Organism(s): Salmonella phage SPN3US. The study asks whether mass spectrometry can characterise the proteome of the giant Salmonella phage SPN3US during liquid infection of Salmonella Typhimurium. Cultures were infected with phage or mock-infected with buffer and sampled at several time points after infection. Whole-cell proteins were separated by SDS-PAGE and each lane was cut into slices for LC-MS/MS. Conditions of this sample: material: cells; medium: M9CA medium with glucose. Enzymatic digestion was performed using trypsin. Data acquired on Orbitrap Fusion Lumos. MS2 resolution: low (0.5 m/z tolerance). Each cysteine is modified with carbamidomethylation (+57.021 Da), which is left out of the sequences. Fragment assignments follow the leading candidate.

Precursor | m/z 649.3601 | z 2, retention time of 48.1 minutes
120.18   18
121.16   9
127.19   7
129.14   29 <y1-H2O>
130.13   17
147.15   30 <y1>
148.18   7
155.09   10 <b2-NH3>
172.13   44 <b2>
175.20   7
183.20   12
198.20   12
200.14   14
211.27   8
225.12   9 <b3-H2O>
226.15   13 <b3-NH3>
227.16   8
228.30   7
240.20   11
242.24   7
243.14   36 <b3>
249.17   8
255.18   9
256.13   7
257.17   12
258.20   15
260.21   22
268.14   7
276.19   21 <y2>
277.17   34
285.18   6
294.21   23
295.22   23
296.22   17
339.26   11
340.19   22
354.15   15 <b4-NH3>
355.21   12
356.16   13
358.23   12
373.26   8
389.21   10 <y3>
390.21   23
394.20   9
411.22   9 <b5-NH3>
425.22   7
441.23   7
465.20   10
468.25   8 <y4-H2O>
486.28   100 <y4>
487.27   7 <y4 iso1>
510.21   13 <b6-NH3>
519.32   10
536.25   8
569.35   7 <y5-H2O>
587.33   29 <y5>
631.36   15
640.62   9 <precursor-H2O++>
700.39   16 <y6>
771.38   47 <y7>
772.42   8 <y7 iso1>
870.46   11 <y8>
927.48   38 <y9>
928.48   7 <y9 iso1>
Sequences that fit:
- GNAQGVALTPLEK - 99%
Mods: none; Formula: C56H96N16O19; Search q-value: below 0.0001; Order taken from the database: G1-N2